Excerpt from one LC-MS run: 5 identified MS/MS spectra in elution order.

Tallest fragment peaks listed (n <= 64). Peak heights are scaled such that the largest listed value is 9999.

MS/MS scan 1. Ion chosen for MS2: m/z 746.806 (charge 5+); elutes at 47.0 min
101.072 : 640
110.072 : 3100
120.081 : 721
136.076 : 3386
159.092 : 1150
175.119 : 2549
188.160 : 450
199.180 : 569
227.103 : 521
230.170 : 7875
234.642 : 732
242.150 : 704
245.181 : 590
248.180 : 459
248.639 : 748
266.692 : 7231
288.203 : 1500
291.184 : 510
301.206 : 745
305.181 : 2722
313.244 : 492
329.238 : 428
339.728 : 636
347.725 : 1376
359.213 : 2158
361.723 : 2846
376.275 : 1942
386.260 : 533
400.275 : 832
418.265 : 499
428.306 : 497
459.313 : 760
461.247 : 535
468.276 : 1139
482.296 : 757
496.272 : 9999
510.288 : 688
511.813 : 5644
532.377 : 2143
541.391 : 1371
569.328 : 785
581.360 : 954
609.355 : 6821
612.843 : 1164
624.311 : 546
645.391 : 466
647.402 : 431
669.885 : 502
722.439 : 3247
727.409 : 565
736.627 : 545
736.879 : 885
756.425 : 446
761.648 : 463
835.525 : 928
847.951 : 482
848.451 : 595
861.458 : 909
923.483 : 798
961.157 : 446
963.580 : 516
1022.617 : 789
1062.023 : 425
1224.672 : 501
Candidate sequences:
#1 (tmt)-EHIIIQWTK(tmt)PESDGGNEISN(deam)YLVDK(tmt)R (very high, 98%)
What each peak is:
101.072 : 640 [immonium Q]
110.072 : 3100 [immonium H]
120.081 : 721 [none]
136.076 : 3386 [immonium Y]
159.092 : 1150 [immonium W]
175.119 : 2549 [y1]
188.160 : 450 [none]
199.180 : 569 [none]
227.103 : 521 [internal-PE]
230.170 : 7875 [tag ion]
234.642 : 732 [none]
242.150 : 704 [internal-IQ]
245.181 : 590 [none]
248.180 : 459 [none]
248.639 : 748 [b2 2+]
266.692 : 7231 [y2 2+]
288.203 : 1500 [none]
291.184 : 510 [none]
301.206 : 745 [none]
305.181 : 2722 [b3 2+]
313.244 : 492 [none]
329.238 : 428 [none]
339.728 : 636 [none]
347.725 : 1376 [none]
359.213 : 2158 [b1]
361.723 : 2846 [b4 2+]
376.275 : 1942 [none]
386.260 : 533 [none]
400.275 : 832 [none]
418.265 : 499 [b5 2+]
428.306 : 497 [none]
459.313 : 760 [internal-TK(tmt)]
461.247 : 535 [none]
468.276 : 1139 [a2]
482.296 : 757 [b6 2+]
496.272 : 9999 [b2]
510.288 : 688 [none]
511.813 : 5644 [y6 2+]
532.377 : 2143 [y2]
541.391 : 1371 [none]
569.328 : 785 [y7 2+]
581.360 : 954 [a3]
609.355 : 6821 [b3]
612.843 : 1164 [y8 2+]
624.311 : 546 [none]
645.391 : 466 [internal-WTK(tmt)]
647.402 : 431 [y3]
669.885 : 502 [none]
722.439 : 3247 [b4]
727.409 : 565 [none]
736.627 : 545 [none]
736.879 : 885 [none]
756.425 : 446 [none]
761.648 : 463 [none]
835.525 : 928 [b5]
847.951 : 482 [y13 2+]
848.451 : 595 [y13 2+ M+1]
861.458 : 909 [none]
923.483 : 798 [none]
961.157 : 446 [none]
963.580 : 516 [b6]
1022.617 : 789 [y6]
1062.023 : 425 [y17 2+]
1224.672 : 501 [y8]

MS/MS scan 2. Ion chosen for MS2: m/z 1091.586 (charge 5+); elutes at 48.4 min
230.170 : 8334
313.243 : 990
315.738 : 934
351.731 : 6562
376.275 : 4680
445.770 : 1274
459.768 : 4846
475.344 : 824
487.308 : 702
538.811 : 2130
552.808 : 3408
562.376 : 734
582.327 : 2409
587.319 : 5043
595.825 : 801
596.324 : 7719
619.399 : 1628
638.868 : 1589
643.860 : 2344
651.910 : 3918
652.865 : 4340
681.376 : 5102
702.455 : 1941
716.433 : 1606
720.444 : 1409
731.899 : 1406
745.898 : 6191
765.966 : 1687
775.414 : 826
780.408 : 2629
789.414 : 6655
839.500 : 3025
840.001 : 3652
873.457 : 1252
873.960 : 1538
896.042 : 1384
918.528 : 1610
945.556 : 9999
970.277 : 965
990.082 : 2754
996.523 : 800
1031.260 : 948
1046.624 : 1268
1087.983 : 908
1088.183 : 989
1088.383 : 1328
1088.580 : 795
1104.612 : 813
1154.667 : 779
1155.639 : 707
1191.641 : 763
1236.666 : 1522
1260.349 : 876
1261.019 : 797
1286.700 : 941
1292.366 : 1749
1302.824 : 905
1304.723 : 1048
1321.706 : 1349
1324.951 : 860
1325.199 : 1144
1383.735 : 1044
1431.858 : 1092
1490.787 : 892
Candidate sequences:
#1 (tmt)-K(tmt)DSEWSLGESPAGGEEQDK(tmt)QNANSQLSTLFVEK(tmt)PQTGSVK(tmt) picked at isotope +2 (high, 90%)
What each peak is:
230.170 : 8334 [tag ion]
313.243 : 990 [none]
315.738 : 934 [none]
351.731 : 6562 [b2 2+]
376.275 : 4680 [y1]
445.770 : 1274 [none]
459.768 : 4846 [b4 2+]
475.344 : 824 [y2]
487.308 : 702 [internal-EK(tmt)]
538.811 : 2130 [none]
552.808 : 3408 [b5 2+]
562.376 : 734 [y3]
582.327 : 2409 [none]
587.319 : 5043 [b6-H2O 2+]
595.825 : 801 [none]
596.324 : 7719 [b6 2+]
619.399 : 1628 [y4]
638.868 : 1589 [none]
643.860 : 2344 [b7-H2O 2+]
651.910 : 3918 [y8 2+]
652.865 : 4340 [b7 2+]
681.376 : 5102 [b8 2+]
702.455 : 1941 [b2]
716.433 : 1606 [y9 2+]
720.444 : 1409 [y5]
731.899 : 1406 [none]
745.898 : 6191 [b9 2+]
765.966 : 1687 [y10 2+]
775.414 : 826 [none]
780.408 : 2629 [b10-H2O 2+]
789.414 : 6655 [b10 2+]
839.500 : 3025 [y11 2+]
840.001 : 3652 [y11 2+ M+1]
873.457 : 1252 [b12 2+]
873.960 : 1538 [b12 2+ M+1]
896.042 : 1384 [y12 2+]
918.528 : 1610 [b4]
945.556 : 9999 [y7]
970.277 : 965 [none]
990.082 : 2754 [y14 2+]
996.523 : 800 [none]
1031.260 : 948 [y22 3+]
1046.624 : 1268 [y15 2+]
1087.983 : 908 [none]
1088.183 : 989 [none]
1088.383 : 1328 [none]
1088.580 : 795 [none]
1104.612 : 813 [b5]
1154.667 : 779 [none]
1155.639 : 707 [none]
1191.641 : 763 [b6]
1236.666 : 1522 [none]
1260.349 : 876 [none]
1261.019 : 797 [none]
1286.700 : 941 [none]
1292.366 : 1749 [y30 3+]
1302.824 : 905 [y8]
1304.723 : 1048 [b7]
1321.706 : 1349 [none]
1324.951 : 860 [none]
1325.199 : 1144 [none]
1383.735 : 1044 [none]
1431.858 : 1092 [y9]
1490.787 : 892 [b9]

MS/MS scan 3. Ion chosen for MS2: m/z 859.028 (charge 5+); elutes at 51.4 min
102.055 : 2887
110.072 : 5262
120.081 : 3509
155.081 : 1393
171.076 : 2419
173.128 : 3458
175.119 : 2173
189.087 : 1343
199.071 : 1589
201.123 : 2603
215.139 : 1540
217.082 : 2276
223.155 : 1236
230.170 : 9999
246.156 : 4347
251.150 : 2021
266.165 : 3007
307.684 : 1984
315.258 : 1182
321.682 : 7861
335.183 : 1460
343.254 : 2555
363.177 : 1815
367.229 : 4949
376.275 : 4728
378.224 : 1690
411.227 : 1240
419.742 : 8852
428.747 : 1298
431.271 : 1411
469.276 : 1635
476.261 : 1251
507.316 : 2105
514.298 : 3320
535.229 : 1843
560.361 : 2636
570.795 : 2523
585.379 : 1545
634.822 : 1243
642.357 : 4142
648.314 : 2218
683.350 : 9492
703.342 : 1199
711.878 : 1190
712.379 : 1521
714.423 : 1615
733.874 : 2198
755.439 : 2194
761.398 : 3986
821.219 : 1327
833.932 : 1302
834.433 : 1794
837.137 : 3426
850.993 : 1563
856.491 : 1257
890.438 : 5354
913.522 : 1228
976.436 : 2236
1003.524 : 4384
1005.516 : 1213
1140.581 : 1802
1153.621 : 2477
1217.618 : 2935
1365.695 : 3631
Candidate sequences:
#1 (tmt)-HFQLTVM(ox)DPPHIEESGETSELSLTPGAHLELLC(cam)EAR picked at isotope +2 (very high, 98%)
What each peak is:
102.055 : 2887 [immonium E]
110.072 : 5262 [immonium H]
120.081 : 3509 [immonium F]
155.081 : 1393 [internal-PG]
171.076 : 2419 [internal-TS-H2O]
173.128 : 3458 [internal-TV-CO]
175.119 : 2173 [y1]
189.087 : 1343 [internal-TS]
199.071 : 1589 [internal-ES-H2O]
201.123 : 2603 [internal-TV]
215.139 : 1540 [internal-LT]
217.082 : 2276 [internal-ES]
223.155 : 1236 [internal-HI-CO]
230.170 : 9999 [tag ion]
246.156 : 4347 [y2]
251.150 : 2021 [internal-HI]
266.165 : 3007 [none]
307.684 : 1984 [none]
315.258 : 1182 [none]
321.682 : 7861 [b3 2+]
335.183 : 1460 [none]
343.254 : 2555 [none]
363.177 : 1815 [internal-PGAH]
367.229 : 4949 [b1]
376.275 : 4728 [none]
378.224 : 1690 [b4 2+]
411.227 : 1240 [none]
419.742 : 8852 [b5-H2O 2+]
428.747 : 1298 [b5 2+]
431.271 : 1411 [none]
469.276 : 1635 [b6-H2O 2+]
476.261 : 1251 [internal-PGAHL]
507.316 : 2105 [none]
514.298 : 3320 [b2]
535.229 : 1843 [y4]
560.361 : 2636 [none]
570.795 : 2523 [y9 2+]
585.379 : 1545 [none]
634.822 : 1243 [y11 2+]
642.357 : 4142 [b3]
648.314 : 2218 [y5]
683.350 : 9492 [y12 2+]
703.342 : 1199 [internal-PPHIEE]
711.878 : 1190 [none]
712.379 : 1521 [none]
714.423 : 1615 [none]
733.874 : 2198 [y13 2+]
755.439 : 2194 [b4]
761.398 : 3986 [y6]
821.219 : 1327 [none]
833.932 : 1302 [y15 2+]
834.433 : 1794 [y15 2+ M+1]
837.137 : 3426 [none]
850.993 : 1563 [none]
856.491 : 1257 [b5]
890.438 : 5354 [y7]
913.522 : 1228 [none]
976.436 : 2236 [none]
1003.524 : 4384 [y8]
1005.516 : 1213 [none]
1140.581 : 1802 [y9]
1153.621 : 2477 [b8-CH4SO]
1217.618 : 2935 [b8]
1365.695 : 3631 [y12]

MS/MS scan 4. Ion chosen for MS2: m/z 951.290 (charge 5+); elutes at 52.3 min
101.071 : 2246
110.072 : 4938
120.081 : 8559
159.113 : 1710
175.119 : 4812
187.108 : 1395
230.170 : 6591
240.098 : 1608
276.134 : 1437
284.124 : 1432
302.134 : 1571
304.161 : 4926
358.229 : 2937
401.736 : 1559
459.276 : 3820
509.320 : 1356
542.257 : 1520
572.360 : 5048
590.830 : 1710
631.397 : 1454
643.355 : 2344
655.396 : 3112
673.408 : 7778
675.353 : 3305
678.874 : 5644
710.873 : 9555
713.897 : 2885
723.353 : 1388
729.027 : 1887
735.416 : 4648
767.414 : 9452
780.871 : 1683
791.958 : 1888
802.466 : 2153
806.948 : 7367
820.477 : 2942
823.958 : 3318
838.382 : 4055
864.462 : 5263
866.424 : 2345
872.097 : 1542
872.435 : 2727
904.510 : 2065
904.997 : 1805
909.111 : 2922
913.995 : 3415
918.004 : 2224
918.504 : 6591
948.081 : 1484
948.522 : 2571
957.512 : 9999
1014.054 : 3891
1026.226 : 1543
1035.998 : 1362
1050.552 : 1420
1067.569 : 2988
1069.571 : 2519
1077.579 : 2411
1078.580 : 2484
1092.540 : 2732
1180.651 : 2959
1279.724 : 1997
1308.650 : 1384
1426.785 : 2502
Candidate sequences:
#1 (tmt)-QTITFQEC(cam)AHDDARPALPSTQQLSVDSVFVLYNK(tmt)EER picked at isotope +1 (very high, 98%)
What each peak is:
101.071 : 2246 [immonium Q]
110.072 : 4938 [immonium H]
120.081 : 8559 [immonium F]
159.113 : 1710 [internal-SV-CO]
175.119 : 4812 [y1]
187.108 : 1395 [internal-SV]
230.170 : 6591 [tag ion]
240.098 : 1608 [none]
276.134 : 1437 [internal-FQ]
284.124 : 1432 [internal-SVD-H2O]
302.134 : 1571 [internal-SVD]
304.161 : 4926 [y2]
358.229 : 2937 [b1]
401.736 : 1559 [none]
459.276 : 3820 [b2]
509.320 : 1356 [none]
542.257 : 1520 [internal-PSTQQ]
572.360 : 5048 [b3]
590.830 : 1710 [y7 2+]
631.397 : 1454 [none]
643.355 : 2344 [none]
655.396 : 3112 [b4-H2O]
673.408 : 7778 [b4]
675.353 : 3305 [none]
678.874 : 5644 [none]
710.873 : 9555 [none]
713.897 : 2885 [y9 2+]
723.353 : 1388 [b10 2+]
729.027 : 1887 [none]
735.416 : 4648 [none]
767.414 : 9452 [none]
780.871 : 1683 [b11 2+]
791.958 : 1888 [none]
802.466 : 2153 [b5-H2O]
806.948 : 7367 [y11 2+]
820.477 : 2942 [b5]
823.958 : 3318 [none]
838.382 : 4055 [b12 2+]
864.462 : 5263 [y12 2+]
866.424 : 2345 [b21 3+]
872.097 : 1542 [none]
872.435 : 2727 [none]
904.510 : 2065 [y5]
904.997 : 1805 [y13-H2O 2+]
909.111 : 2922 [b22 3+]
913.995 : 3415 [y13 2+]
918.004 : 2224 [none]
918.504 : 6591 [none]
948.081 : 1484 [none]
948.522 : 2571 [none]
957.512 : 9999 [y14 2+]
1014.054 : 3891 [y15 2+]
1026.226 : 1543 [y25 3+]
1035.998 : 1362 [b16 2+]
1050.552 : 1420 [none]
1067.569 : 2988 [y6]
1069.571 : 2519 [y16-NH3 2+]
1077.579 : 2411 [b7]
1078.580 : 2484 [b7 M+1]
1092.540 : 2732 [b17 2+]
1180.651 : 2959 [y7]
1279.724 : 1997 [y8]
1308.650 : 1384 [b9]
1426.785 : 2502 [y9]

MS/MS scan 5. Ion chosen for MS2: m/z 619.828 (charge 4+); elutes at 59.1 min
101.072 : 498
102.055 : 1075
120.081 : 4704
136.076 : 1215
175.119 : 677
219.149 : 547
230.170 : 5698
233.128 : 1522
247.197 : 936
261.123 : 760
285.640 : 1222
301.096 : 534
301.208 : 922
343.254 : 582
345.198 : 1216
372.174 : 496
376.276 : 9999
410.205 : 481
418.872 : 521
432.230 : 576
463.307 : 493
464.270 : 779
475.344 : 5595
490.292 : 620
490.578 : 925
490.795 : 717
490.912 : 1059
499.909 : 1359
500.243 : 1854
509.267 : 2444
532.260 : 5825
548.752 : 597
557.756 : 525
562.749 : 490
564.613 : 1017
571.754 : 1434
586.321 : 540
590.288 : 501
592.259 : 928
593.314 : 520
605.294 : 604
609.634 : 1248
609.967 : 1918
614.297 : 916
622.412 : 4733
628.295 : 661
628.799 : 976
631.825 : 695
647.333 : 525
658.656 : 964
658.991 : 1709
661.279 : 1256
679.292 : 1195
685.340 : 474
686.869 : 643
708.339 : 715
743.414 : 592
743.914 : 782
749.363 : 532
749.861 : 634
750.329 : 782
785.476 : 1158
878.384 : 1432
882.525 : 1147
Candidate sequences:
#1 (tmt)-DSC(cam)SAQILILEPPYFVK(tmt) plus a calcium ion in place of two protons (+37.947 Da), site not determined (high, 90%)
What each peak is:
101.072 : 498 [immonium Q]
102.055 : 1075 [none]
120.081 : 4704 [immonium F]
136.076 : 1215 [immonium Y]
175.119 : 677 [none]
219.149 : 547 [none]
230.170 : 5698 [tag ion]
233.128 : 1522 [internal-PY-CO]
247.197 : 936 [none]
261.123 : 760 [internal-PY]
285.640 : 1222 [none]
301.096 : 534 [none]
301.208 : 922 [none]
343.254 : 582 [none]
345.198 : 1216 [b1]
372.174 : 496 [none]
376.276 : 9999 [y1]
410.205 : 481 [internal-YFV]
418.872 : 521 [none]
432.230 : 576 [b2]
463.307 : 493 [none]
464.270 : 779 [none]
475.344 : 5595 [y2]
490.292 : 620 [y6 2+]
490.578 : 925 [none]
490.795 : 717 [y6 2+ M+1]
490.912 : 1059 [none]
499.909 : 1359 [none]
500.243 : 1854 [none]
509.267 : 2444 [none]
532.260 : 5825 [none]
548.752 : 597 [none]
557.756 : 525 [none]
562.749 : 490 [none]
564.613 : 1017 [none]
571.754 : 1434 [none]
586.321 : 540 [none]
590.288 : 501 [none]
592.259 : 928 [b3]
593.314 : 520 [none]
605.294 : 604 [none]
609.634 : 1248 [none]
609.967 : 1918 [none]
614.297 : 916 [none]
622.412 : 4733 [y3]
628.295 : 661 [none]
628.799 : 976 [none]
631.825 : 695 [none]
647.333 : 525 [none]
658.656 : 964 [none]
658.991 : 1709 [none]
661.279 : 1256 [b4-H2O]
679.292 : 1195 [b4]
685.340 : 474 [none]
686.869 : 643 [y9 2+]
708.339 : 715 [none]
743.414 : 592 [y10 2+]
743.914 : 782 [y10 2+ M+1]
749.363 : 532 [none]
749.861 : 634 [none]
750.329 : 782 [b5]
785.476 : 1158 [y4]
878.384 : 1432 [b6]
882.525 : 1147 [y5]

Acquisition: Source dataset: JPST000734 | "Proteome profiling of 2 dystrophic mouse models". Sample organism: Mus musculus. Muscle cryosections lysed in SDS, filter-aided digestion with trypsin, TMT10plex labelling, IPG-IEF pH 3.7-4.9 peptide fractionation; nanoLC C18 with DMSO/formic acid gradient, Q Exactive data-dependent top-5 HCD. Recorded for this sample: strain: C57BL/6 background; material: tibialis anterior muscle; health: mixed: healthy and Duchenne muscular dystrophy models; multiplexed genotypes: wild type, mdx, mdx52 (3 mice each); fraction: IEF fraction 50. Proteolysis: trypsin. Note that the data were acquired on Q Exactive with HCD fragmentation.